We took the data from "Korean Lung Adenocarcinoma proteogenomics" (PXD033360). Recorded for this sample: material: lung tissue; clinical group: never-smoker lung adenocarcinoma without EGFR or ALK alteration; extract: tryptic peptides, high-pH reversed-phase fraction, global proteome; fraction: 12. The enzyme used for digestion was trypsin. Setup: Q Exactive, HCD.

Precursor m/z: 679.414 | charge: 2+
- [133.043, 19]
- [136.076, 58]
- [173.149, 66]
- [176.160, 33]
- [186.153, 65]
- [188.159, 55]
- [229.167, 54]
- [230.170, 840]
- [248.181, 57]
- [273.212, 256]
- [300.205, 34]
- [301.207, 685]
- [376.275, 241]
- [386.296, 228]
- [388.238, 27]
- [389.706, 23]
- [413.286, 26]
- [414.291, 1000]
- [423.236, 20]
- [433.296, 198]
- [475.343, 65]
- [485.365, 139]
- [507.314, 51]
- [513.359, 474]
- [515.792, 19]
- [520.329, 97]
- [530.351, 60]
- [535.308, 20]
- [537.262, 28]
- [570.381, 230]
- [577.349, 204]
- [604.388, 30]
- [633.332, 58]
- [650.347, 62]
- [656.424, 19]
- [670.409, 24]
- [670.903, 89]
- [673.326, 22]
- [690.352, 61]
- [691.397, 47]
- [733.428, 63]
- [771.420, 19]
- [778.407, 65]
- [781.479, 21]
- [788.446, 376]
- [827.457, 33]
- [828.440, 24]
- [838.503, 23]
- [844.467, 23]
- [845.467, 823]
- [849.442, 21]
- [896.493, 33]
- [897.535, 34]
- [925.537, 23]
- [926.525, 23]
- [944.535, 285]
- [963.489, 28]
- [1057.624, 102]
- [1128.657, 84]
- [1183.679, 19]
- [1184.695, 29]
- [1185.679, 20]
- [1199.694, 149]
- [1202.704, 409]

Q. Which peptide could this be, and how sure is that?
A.
  (+229.16)-ALVGPNGSGK(+229.16), probability 99%

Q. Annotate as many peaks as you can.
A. 414.291 -> b2, 230.170 -> whole tag, 845.467 -> y7, 301.207 -> b1, 513.359 -> b3, 788.446 -> y6, 944.535 -> y8, 273.212 -> a1, 376.275 -> y1, 570.381 -> b4, 386.296 -> a2, 577.349 -> y4, 433.296 -> y2, 485.365 -> a3, 1057.624 -> y9, 520.329 -> y3, 670.903 -> precursor-NH3^2, 691.397 -> y5, 897.535 -> a8, 827.457 -> y7-H2O, 670.409 -> precursor-H2O^2, 828.440 -> y7-NH3, 926.525 -> y8-H2O, 925.537 -> b8, 838.503 -> b7, 781.479 -> b6, 423.236 -> y7^2, 771.420 -> y6-NH3

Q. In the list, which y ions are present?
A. y1, y2, y3, y4, y5, y6, y7, y8 and y9.

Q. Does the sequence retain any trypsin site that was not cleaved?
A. No missed sites.

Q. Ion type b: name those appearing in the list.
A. b1, b2, b3, b4, b6, b7 and b8.

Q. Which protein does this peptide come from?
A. Antigen peptide transporter 1 (TAP1, Q03518), residues 535 to 544; the same sequence is also encoded elsewhere (other genes: 1).